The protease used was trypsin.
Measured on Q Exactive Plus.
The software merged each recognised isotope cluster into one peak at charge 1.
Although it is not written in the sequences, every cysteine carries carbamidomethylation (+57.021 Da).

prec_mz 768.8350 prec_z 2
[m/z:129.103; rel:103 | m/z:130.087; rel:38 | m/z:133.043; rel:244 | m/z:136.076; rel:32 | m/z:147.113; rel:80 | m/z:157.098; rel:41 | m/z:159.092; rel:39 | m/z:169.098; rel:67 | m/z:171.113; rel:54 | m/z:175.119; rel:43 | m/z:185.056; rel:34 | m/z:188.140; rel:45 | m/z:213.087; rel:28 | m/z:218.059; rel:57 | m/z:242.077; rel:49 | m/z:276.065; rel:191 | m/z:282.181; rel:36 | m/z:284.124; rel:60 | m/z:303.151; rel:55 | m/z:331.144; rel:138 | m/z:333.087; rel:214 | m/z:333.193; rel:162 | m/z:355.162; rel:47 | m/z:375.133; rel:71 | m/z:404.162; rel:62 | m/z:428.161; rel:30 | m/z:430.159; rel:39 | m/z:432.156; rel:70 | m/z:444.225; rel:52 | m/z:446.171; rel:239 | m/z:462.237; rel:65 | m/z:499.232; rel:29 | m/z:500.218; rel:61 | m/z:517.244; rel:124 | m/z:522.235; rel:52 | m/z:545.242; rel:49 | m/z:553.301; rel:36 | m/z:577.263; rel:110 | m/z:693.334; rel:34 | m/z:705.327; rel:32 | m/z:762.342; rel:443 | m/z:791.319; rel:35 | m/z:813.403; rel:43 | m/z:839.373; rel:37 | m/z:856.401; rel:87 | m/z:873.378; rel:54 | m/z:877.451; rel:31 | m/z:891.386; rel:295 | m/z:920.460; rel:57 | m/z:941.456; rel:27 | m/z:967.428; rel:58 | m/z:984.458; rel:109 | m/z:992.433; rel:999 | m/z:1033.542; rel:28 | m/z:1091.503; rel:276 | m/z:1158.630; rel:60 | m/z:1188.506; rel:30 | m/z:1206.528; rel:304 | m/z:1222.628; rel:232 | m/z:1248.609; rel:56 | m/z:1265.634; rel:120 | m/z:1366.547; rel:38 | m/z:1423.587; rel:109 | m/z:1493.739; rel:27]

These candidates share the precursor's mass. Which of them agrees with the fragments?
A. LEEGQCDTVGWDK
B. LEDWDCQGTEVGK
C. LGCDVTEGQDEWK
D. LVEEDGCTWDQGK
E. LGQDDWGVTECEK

Chosen: C (LGCDVTEGQDEWK).

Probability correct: 99%
Annotated peaks:
129.103 → y1-H2O
130.087 → y1-NH3
133.043 → Imm-C(cam)
147.113 → y1
159.092 → Imm-W
171.113 → b2
218.059 → int(GC)
276.065 → int(CD)
303.151 → a3
331.144 → b3
333.087 → int(GCD)
333.193 → y2
375.133 → int(CDV)
428.161 → b4-H2O
430.159 → int(EGQD)
432.156 → int(GCDV)
444.225 → y3-H2O
446.171 → b4
462.237 → y3
517.244 → a5
545.242 → b5
577.263 → y4
705.327 → y5
762.342 → y6
873.378 → y7-H2O
891.386 → y7
992.433 → y8
1091.503 → y9
1206.528 → y10
1423.587 → y12